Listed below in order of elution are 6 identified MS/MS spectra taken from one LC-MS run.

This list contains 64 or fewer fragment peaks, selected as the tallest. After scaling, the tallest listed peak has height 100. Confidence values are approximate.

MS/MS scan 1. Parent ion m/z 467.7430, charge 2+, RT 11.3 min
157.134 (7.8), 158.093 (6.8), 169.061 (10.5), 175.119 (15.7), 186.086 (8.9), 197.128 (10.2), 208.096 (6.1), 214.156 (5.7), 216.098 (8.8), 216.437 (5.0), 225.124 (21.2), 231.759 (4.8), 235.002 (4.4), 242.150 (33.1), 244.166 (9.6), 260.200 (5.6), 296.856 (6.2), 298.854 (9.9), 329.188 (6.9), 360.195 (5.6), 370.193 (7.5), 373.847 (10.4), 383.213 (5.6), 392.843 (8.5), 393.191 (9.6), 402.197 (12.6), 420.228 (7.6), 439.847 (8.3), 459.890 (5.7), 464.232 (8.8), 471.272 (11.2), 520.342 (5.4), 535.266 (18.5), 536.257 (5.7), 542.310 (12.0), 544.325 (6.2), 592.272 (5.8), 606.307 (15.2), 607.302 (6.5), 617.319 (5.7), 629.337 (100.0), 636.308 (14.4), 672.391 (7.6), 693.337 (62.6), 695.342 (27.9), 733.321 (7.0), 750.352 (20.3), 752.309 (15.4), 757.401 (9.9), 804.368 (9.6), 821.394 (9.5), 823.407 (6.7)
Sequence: IQSAAAAM[+15.9949]R (99%)
Intensity explained: 54% | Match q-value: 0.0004
Ions assigned:
157.134 (7.8) (unassigned), 158.093 (6.8) (y1-NH3), 169.061 (10.5) (unassigned), 175.119 (15.7) (y1), 186.086 (8.9) (unassigned), 197.128 (10.2) (unassigned), 208.096 (6.1) (unassigned), 214.156 (5.7) (a2), 216.098 (8.8) (unassigned), 216.437 (5.0) (unassigned), 225.124 (21.2) (b2-NH3), 231.759 (4.8) (unassigned), 235.002 (4.4) (unassigned), 242.150 (33.1) (b2), 244.166 (9.6) (unassigned), 260.200 (5.6) (unassigned), 296.856 (6.2) (unassigned), 298.854 (9.9) (unassigned), 329.188 (6.9) (b3), 360.195 (5.6) (unassigned), 370.193 (7.5) (unassigned), 373.847 (10.4) (unassigned), 383.213 (5.6) (unassigned), 392.843 (8.5) (unassigned), 393.191 (9.6) (y3), 402.197 (12.6) (y8-H2O++), 420.228 (7.6) (unassigned), 439.847 (8.3) (unassigned), 459.890 (5.7) (unassigned), 464.232 (8.8) (y4), 471.272 (11.2) (y5-CH4SO), 520.342 (5.4) (unassigned), 535.266 (18.5) (y5), 536.257 (5.7) (unassigned), 542.310 (12.0) (unassigned), 544.325 (6.2) (unassigned), 592.272 (5.8) (unassigned), 606.307 (15.2) (y6), 607.302 (6.5) (unassigned), 617.319 (5.7) (unassigned), 629.337 (100.0) (y7-CH4SO), 636.308 (14.4) (unassigned), 672.391 (7.6) (unassigned), 693.337 (62.6) (y7), 695.342 (27.9) (unassigned), 733.321 (7.0) (unassigned), 750.352 (20.3) (unassigned), 752.309 (15.4) (unassigned), 757.401 (9.9) (y8-CH4SO), 804.368 (9.6) (y8-NH3), 821.394 (9.5) (y8), 823.407 (6.7) (unassigned)

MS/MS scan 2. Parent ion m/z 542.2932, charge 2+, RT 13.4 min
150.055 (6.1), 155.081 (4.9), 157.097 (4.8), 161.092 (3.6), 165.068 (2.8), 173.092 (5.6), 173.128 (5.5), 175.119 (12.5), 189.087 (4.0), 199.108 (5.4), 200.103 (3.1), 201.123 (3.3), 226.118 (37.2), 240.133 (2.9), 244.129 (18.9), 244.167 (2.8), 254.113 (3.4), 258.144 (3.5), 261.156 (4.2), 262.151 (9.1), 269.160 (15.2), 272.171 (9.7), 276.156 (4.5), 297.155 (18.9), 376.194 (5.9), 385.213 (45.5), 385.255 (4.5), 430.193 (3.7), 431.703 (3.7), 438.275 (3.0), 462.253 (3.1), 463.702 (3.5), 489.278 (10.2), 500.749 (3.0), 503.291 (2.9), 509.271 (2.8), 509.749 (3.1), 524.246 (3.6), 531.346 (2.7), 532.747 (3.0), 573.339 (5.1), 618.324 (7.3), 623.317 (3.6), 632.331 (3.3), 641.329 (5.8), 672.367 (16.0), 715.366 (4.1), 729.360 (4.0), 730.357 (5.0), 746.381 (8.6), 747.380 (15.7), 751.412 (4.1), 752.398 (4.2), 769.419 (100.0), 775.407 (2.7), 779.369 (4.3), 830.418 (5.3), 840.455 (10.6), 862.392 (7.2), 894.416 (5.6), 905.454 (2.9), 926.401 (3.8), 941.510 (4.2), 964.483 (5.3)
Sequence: AATAPPNSLNK (99%)
Intensity explained: 55% | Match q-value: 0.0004
Ions assigned:
150.055 (6.1) (unassigned), 155.081 (4.9) (int. AT-H2O), 157.097 (4.8) (unassigned), 161.092 (3.6) (unassigned), 165.068 (2.8) (unassigned), 173.092 (5.6) (int. AT), 173.128 (5.5) (int. SL-CO), 175.119 (12.5) (unassigned), 189.087 (4.0) (unassigned), 199.108 (5.4) (unassigned), 200.103 (3.1) (unassigned), 201.123 (3.3) (int. SL), 226.118 (37.2) (b3-H2O), 240.133 (2.9) (unassigned), 244.129 (18.9) (b3), 244.167 (2.8) (unassigned), 254.113 (3.4) (unassigned), 258.144 (3.5) (unassigned), 261.156 (4.2) (y2), 262.151 (9.1) (unassigned), 269.160 (15.2) (unassigned), 272.171 (9.7) (unassigned), 276.156 (4.5) (unassigned), 297.155 (18.9) (b4-H2O), 376.194 (5.9) (unassigned), 385.213 (45.5) (y7++), 385.255 (4.5) (unassigned), 430.193 (3.7) (unassigned), 431.703 (3.7) (unassigned), 438.275 (3.0) (unassigned), 462.253 (3.1) (y9-H2O++), 463.702 (3.5) (unassigned), 489.278 (10.2) (unassigned), 500.749 (3.0) (unassigned), 503.291 (2.9) (unassigned), 509.271 (2.8) (b6), 509.749 (3.1) (unassigned), 524.246 (3.6) (unassigned), 531.346 (2.7) (unassigned), 532.747 (3.0) (unassigned), 573.339 (5.1) (unassigned), 618.324 (7.3) (unassigned), 623.317 (3.6) (b7), 632.331 (3.3) (unassigned), 641.329 (5.8) (unassigned), 672.367 (16.0) (y6), 715.366 (4.1) (unassigned), 729.360 (4.0) (unassigned), 730.357 (5.0) (unassigned), 746.381 (8.6) (unassigned), 747.380 (15.7) (unassigned), 751.412 (4.1) (y7-H2O), 752.398 (4.2) (y7-NH3), 769.419 (100.0) (y7), 775.407 (2.7) (unassigned), 779.369 (4.3) (unassigned), 830.418 (5.3) (unassigned), 840.455 (10.6) (y8), 862.392 (7.2) (unassigned), 894.416 (5.6) (unassigned), 905.454 (2.9) (unassigned), 926.401 (3.8) (unassigned), 941.510 (4.2) (y9), 964.483 (5.3) (unassigned)
Probable co-eluting peptide: STM[+15.9949]QELNSR/2 at m/z 541.25, with 175.119 -> y1; 189.087 -> b2; 262.151 -> y2; 376.194 -> y3; 489.278 -> y4; 618.324 -> y5; 746.381 -> y6

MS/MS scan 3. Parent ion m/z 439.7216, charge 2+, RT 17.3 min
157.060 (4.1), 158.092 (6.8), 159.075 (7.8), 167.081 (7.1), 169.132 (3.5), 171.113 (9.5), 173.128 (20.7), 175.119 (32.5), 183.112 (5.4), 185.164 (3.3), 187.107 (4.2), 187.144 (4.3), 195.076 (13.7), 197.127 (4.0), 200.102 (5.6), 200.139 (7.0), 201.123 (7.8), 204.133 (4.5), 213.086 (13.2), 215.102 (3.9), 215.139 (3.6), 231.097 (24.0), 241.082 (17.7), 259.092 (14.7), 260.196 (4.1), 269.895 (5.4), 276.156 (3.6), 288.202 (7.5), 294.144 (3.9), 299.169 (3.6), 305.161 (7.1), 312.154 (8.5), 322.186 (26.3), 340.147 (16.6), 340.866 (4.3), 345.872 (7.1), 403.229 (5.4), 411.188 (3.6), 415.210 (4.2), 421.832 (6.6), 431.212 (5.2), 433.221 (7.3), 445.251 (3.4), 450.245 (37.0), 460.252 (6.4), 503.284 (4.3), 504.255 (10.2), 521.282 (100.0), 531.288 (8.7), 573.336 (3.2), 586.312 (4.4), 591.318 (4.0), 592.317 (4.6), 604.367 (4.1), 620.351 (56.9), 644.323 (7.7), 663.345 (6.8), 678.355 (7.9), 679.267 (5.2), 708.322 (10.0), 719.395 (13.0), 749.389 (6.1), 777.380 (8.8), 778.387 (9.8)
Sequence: EEVAQFR (99%)
Intensity explained: 57% | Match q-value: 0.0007
Ions assigned:
157.060 (4.1) (unassigned), 158.092 (6.8) (y1-NH3), 159.075 (7.8) (unassigned), 167.081 (7.1) (unassigned), 169.132 (3.5) (unassigned), 171.113 (9.5) (int. VA), 173.128 (20.7) (unassigned), 175.119 (32.5) (y1), 183.112 (5.4) (unassigned), 185.164 (3.3) (unassigned), 187.107 (4.2) (unassigned), 187.144 (4.3) (unassigned), 195.076 (13.7) (unassigned), 197.127 (4.0) (unassigned), 200.102 (5.6) (int. AQ), 200.139 (7.0) (unassigned), 201.123 (7.8) (unassigned), 204.133 (4.5) (unassigned), 213.086 (13.2) (unassigned), 215.102 (3.9) (unassigned), 215.139 (3.6) (unassigned), 231.097 (24.0) (a2), 241.082 (17.7) (b2-H2O), 259.092 (14.7) (b2), 260.196 (4.1) (unassigned), 269.895 (5.4) (unassigned), 276.156 (3.6) (unassigned), 288.202 (7.5) (unassigned), 294.144 (3.9) (unassigned), 299.169 (3.6) (int. VAQ), 305.161 (7.1) (y2-NH3), 312.154 (8.5) (unassigned), 322.186 (26.3) (y2), 340.147 (16.6) (b3-H2O), 340.866 (4.3) (unassigned), 345.872 (7.1) (unassigned), 403.229 (5.4) (unassigned), 411.188 (3.6) (b4-H2O), 415.210 (4.2) (unassigned), 421.832 (6.6) (unassigned), 431.212 (5.2) (prec-NH3++), 433.221 (7.3) (y3-NH3), 445.251 (3.4) (unassigned), 450.245 (37.0) (y3), 460.252 (6.4) (unassigned), 503.284 (4.3) (unassigned), 504.255 (10.2) (y4-NH3), 521.282 (100.0) (y4), 531.288 (8.7) (unassigned), 573.336 (3.2) (unassigned), 586.312 (4.4) (unassigned), 591.318 (4.0) (unassigned), 592.317 (4.6) (unassigned), 604.367 (4.1) (unassigned), 620.351 (56.9) (y5), 644.323 (7.7) (unassigned), 663.345 (6.8) (unassigned), 678.355 (7.9) (unassigned), 679.267 (5.2) (unassigned), 708.322 (10.0) (unassigned), 719.395 (13.0) (unassigned), 749.389 (6.1) (y6), 777.380 (8.8) (unassigned), 778.387 (9.8) (unassigned)

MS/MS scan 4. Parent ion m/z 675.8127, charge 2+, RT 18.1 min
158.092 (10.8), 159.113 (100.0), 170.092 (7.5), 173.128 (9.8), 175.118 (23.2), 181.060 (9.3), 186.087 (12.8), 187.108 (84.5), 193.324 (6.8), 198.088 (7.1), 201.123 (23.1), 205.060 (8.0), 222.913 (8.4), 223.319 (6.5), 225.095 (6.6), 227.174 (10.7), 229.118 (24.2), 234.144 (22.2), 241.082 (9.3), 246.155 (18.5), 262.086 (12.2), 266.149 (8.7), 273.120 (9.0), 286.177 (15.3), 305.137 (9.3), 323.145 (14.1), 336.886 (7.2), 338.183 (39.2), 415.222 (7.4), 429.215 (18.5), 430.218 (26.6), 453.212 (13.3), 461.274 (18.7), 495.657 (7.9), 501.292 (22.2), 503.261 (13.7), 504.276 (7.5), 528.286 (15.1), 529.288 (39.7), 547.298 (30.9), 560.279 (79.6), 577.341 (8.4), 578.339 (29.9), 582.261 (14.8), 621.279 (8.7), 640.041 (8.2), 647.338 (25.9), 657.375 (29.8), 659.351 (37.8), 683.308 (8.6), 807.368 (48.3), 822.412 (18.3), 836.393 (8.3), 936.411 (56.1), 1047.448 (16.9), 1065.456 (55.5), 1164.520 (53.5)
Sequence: SVVEEC[+57.0215]GENISK (99%)
Intensity explained: 45% | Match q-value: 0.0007
Ions assigned:
158.092 (10.8) (unassigned), 159.113 (100.0) (a2), 170.092 (7.5) (unassigned), 173.128 (9.8) (int. IS-CO), 175.118 (23.2) (unassigned), 181.060 (9.3) (unassigned), 186.087 (12.8) (unassigned), 187.108 (84.5) (b2), 193.324 (6.8) (unassigned), 198.088 (7.1) (unassigned), 201.123 (23.1) (int. IS), 205.060 (8.0) (unassigned), 222.913 (8.4) (unassigned), 223.319 (6.5) (unassigned), 225.095 (6.6) (unassigned), 227.174 (10.7) (unassigned), 229.118 (24.2) (int. VE), 234.144 (22.2) (y2), 241.082 (9.3) (unassigned), 246.155 (18.5) (unassigned), 262.086 (12.2) (unassigned), 266.149 (8.7) (unassigned), 273.120 (9.0) (unassigned), 286.177 (15.3) (b3), 305.137 (9.3) (unassigned), 323.145 (14.1) (unassigned), 336.886 (7.2) (unassigned), 338.183 (39.2) (unassigned), 415.222 (7.4) (b4), 429.215 (18.5) (unassigned), 430.218 (26.6) (unassigned), 453.212 (13.3) (unassigned), 461.274 (18.7) (y4), 495.657 (7.9) (unassigned), 501.292 (22.2) (unassigned), 503.261 (13.7) (unassigned), 504.276 (7.5) (unassigned), 528.286 (15.1) (unassigned), 529.288 (39.7) (unassigned), 547.298 (30.9) (unassigned), 560.279 (79.6) (unassigned), 577.341 (8.4) (unassigned), 578.339 (29.9) (unassigned), 582.261 (14.8) (unassigned), 621.279 (8.7) (unassigned), 640.041 (8.2) (unassigned), 647.338 (25.9) (y6), 657.375 (29.8) (unassigned), 659.351 (37.8) (unassigned), 683.308 (8.6) (unassigned), 807.368 (48.3) (y7), 822.412 (18.3) (unassigned), 836.393 (8.3) (unassigned), 936.411 (56.1) (y8), 1047.448 (16.9) (y9-H2O), 1065.456 (55.5) (y9), 1164.520 (53.5) (y10)

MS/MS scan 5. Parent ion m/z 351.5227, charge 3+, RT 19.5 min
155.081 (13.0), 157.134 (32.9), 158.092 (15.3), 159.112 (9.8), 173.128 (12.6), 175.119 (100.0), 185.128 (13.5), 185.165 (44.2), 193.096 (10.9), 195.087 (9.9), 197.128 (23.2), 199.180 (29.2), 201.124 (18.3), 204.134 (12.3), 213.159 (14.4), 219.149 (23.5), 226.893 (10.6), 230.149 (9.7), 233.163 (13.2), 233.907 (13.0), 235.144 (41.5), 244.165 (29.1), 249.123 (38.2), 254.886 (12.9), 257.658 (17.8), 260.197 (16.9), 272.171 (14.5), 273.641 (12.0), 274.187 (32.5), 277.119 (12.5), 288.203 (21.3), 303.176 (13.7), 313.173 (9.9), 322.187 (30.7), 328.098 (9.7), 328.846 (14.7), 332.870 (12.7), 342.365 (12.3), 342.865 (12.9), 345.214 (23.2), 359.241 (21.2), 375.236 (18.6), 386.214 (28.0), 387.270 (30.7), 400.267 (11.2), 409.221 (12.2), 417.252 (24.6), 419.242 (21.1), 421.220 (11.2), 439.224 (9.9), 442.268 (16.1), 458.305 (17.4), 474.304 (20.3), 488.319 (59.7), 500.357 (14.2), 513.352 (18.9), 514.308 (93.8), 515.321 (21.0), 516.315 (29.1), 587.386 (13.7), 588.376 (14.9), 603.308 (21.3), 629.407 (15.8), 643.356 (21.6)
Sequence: YVFEPNRK (85%)
Intensity explained: 15% | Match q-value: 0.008
Ions assigned:
155.081 (13.0) (unassigned), 157.134 (32.9) (unassigned), 158.092 (15.3) (unassigned), 159.112 (9.8) (unassigned), 173.128 (12.6) (unassigned), 175.119 (100.0) (unassigned), 185.128 (13.5) (unassigned), 185.165 (44.2) (unassigned), 193.096 (10.9) (unassigned), 195.087 (9.9) (unassigned), 197.128 (23.2) (unassigned), 199.180 (29.2) (unassigned), 201.124 (18.3) (unassigned), 204.134 (12.3) (unassigned), 213.159 (14.4) (unassigned), 219.149 (23.5) (unassigned), 226.893 (10.6) (unassigned), 230.149 (9.7) (unassigned), 233.163 (13.2) (unassigned), 233.907 (13.0) (unassigned), 235.144 (41.5) (a2), 244.165 (29.1) (unassigned), 249.123 (38.2) (unassigned), 254.886 (12.9) (unassigned), 257.658 (17.8) (y4++), 260.197 (16.9) (unassigned), 272.171 (14.5) (unassigned), 273.641 (12.0) (unassigned), 274.187 (32.5) (unassigned), 277.119 (12.5) (unassigned), 288.203 (21.3) (unassigned), 303.176 (13.7) (unassigned), 313.173 (9.9) (y5-H2O++), 322.187 (30.7) (unassigned), 328.098 (9.7) (unassigned), 328.846 (14.7) (unassigned), 332.870 (12.7) (unassigned), 342.365 (12.3) (unassigned), 342.865 (12.9) (unassigned), 345.214 (23.2) (unassigned), 359.241 (21.2) (unassigned), 375.236 (18.6) (unassigned), 386.214 (28.0) (unassigned), 387.270 (30.7) (unassigned), 400.267 (11.2) (unassigned), 409.221 (12.2) (unassigned), 417.252 (24.6) (y3), 419.242 (21.1) (unassigned), 421.220 (11.2) (unassigned), 439.224 (9.9) (unassigned), 442.268 (16.1) (unassigned), 458.305 (17.4) (unassigned), 474.304 (20.3) (unassigned), 488.319 (59.7) (unassigned), 500.357 (14.2) (unassigned), 513.352 (18.9) (unassigned), 514.308 (93.8) (y4), 515.321 (21.0) (unassigned), 516.315 (29.1) (unassigned), 587.386 (13.7) (unassigned), 588.376 (14.9) (unassigned), 603.308 (21.3) (unassigned), 629.407 (15.8) (unassigned), 643.356 (21.6) (y5)

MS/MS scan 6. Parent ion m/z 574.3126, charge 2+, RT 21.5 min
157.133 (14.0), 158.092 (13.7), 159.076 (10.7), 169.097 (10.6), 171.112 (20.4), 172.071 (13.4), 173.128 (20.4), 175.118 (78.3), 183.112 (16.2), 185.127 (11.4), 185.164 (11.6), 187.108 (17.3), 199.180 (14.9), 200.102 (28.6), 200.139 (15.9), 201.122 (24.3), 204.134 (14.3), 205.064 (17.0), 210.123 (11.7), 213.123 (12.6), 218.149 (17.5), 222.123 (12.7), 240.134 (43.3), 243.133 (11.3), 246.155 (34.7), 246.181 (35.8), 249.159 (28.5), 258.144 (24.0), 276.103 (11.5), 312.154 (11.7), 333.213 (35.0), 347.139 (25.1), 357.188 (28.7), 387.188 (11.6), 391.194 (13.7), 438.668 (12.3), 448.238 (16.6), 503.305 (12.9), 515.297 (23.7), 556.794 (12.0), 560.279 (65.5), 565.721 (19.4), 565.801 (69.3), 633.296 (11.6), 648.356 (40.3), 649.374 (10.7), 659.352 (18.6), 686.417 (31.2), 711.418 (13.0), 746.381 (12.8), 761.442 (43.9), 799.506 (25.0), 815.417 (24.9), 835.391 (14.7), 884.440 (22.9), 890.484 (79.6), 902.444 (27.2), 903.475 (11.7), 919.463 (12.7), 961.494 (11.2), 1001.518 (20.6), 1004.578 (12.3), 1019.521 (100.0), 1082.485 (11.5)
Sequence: KEELSLDSVK (99%)
Intensity explained: 39% | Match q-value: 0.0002
Ions assigned:
157.133 (14.0) (unassigned), 158.092 (13.7) (unassigned), 159.076 (10.7) (unassigned), 169.097 (10.6) (unassigned), 171.112 (20.4) (unassigned), 172.071 (13.4) (unassigned), 173.128 (20.4) (unassigned), 175.118 (78.3) (unassigned), 183.112 (16.2) (unassigned), 185.127 (11.4) (unassigned), 185.164 (11.6) (unassigned), 187.108 (17.3) (unassigned), 199.180 (14.9) (unassigned), 200.102 (28.6) (unassigned), 200.139 (15.9) (unassigned), 201.122 (24.3) (unassigned), 204.134 (14.3) (unassigned), 205.064 (17.0) (unassigned), 210.123 (11.7) (unassigned), 213.123 (12.6) (unassigned), 218.149 (17.5) (unassigned), 222.123 (12.7) (unassigned), 240.134 (43.3) (b2-H2O), 243.133 (11.3) (unassigned), 246.155 (34.7) (unassigned), 246.181 (35.8) (y2), 249.159 (28.5) (unassigned), 258.144 (24.0) (b2), 276.103 (11.5) (unassigned), 312.154 (11.7) (unassigned), 333.213 (35.0) (y3), 347.139 (25.1) (unassigned), 357.188 (28.7) (unassigned), 387.188 (11.6) (b3), 391.194 (13.7) (unassigned), 438.668 (12.3) (unassigned), 448.238 (16.6) (y4), 503.305 (12.9) (unassigned), 515.297 (23.7) (unassigned), 556.794 (12.0) (unassigned), 560.279 (65.5) (unassigned), 565.721 (19.4) (unassigned), 565.801 (69.3) (prec-NH3++), 633.296 (11.6) (unassigned), 648.356 (40.3) (y6), 649.374 (10.7) (unassigned), 659.352 (18.6) (unassigned), 686.417 (31.2) (unassigned), 711.418 (13.0) (unassigned), 746.381 (12.8) (unassigned), 761.442 (43.9) (y7), 799.506 (25.0) (unassigned), 815.417 (24.9) (b7), 835.391 (14.7) (unassigned), 884.440 (22.9) (b8-H2O), 890.484 (79.6) (y8), 902.444 (27.2) (b8), 903.475 (11.7) (unassigned), 919.463 (12.7) (unassigned), 961.494 (11.2) (unassigned), 1001.518 (20.6) (b9), 1004.578 (12.3) (unassigned), 1019.521 (100.0) (y9), 1082.485 (11.5) (unassigned)

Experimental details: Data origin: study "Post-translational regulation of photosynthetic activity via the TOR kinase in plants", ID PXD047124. Taxon: Nicotiana benthamiana. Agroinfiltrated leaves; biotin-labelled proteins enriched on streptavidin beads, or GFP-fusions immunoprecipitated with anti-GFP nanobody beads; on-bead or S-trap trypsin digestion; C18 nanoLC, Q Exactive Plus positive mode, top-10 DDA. The sample: material: leaf; treatment: biotin labelling; time: 30 min; extract: streptavidin enrichment of biotinylated proteins. Proteins were subjected to digestion with trypsin. The technique used to fragment the peptides was HCD.